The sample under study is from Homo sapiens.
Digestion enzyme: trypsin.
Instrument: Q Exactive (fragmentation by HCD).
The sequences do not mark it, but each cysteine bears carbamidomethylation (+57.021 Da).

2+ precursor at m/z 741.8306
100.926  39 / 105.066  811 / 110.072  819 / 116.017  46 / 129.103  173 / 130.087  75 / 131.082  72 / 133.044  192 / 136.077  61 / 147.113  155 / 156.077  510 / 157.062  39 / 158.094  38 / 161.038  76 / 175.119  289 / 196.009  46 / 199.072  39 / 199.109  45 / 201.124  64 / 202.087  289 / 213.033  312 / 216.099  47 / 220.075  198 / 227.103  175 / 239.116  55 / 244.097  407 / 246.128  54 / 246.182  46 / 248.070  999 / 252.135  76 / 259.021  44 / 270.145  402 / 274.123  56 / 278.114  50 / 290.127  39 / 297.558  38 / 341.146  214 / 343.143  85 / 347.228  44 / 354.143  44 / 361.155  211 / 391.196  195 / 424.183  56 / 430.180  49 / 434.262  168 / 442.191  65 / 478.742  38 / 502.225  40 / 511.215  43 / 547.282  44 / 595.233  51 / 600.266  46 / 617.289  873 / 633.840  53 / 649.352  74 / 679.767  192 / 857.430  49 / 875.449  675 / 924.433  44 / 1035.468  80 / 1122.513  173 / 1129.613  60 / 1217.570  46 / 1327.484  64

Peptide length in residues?
13 residues long.

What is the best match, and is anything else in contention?
SCLSCPENTSTVK, 99%

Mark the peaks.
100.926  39 none / 105.066  811 none / 110.072  819 none / 116.017  46 none / 129.103  173 y(1)-H2O / 130.087  75 y(1)-NH3 / 131.082  72 none / 133.044  192 immonium C(cam) / 136.077  61 none / 147.113  155 y(1) / 156.077  510 none / 157.062  39 none / 158.094  38 none / 161.038  76 none / 175.119  289 none / 196.009  46 none / 199.072  39 none / 199.109  45 none / 201.124  64 none / 202.087  289 none / 213.033  312 none / 216.099  47 none / 220.075  198 a(2) / 227.103  175 none / 239.116  55 none / 244.097  407 none / 246.128  54 none / 246.182  46 y(2) / 248.070  999 b(2) / 252.135  76 none / 259.021  44 none / 270.145  402 none / 274.123  56 none / 278.114  50 none / 290.127  39 none / 297.558  38 none / 341.146  214 int(PEN) / 343.143  85 b(3)-H2O / 347.228  44 y(3) / 354.143  44 none / 361.155  211 b(3) / 391.196  195 none / 424.183  56 none / 430.180  49 b(4)-H2O / 434.262  168 y(4) / 442.191  65 int(PENT) / 478.742  38 none / 502.225  40 none / 511.215  43 none / 547.282  44 none / 595.233  51 none / 600.266  46 none / 617.289  873 none / 633.840  53 none / 649.352  74 y(6) / 679.767  192 none / 857.430  49 none / 875.449  675 y(8) / 924.433  44 none / 1035.468  80 none / 1122.513  173 y(10) / 1129.613  60 none / 1217.570  46 none / 1327.484  64 none

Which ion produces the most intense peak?
The peak at m/z 248.070 is assigned to b(2), which represents the first 2 residues (SC), charge 1+.

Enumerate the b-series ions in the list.
b2 and b3.

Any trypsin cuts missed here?
No missed cleavages.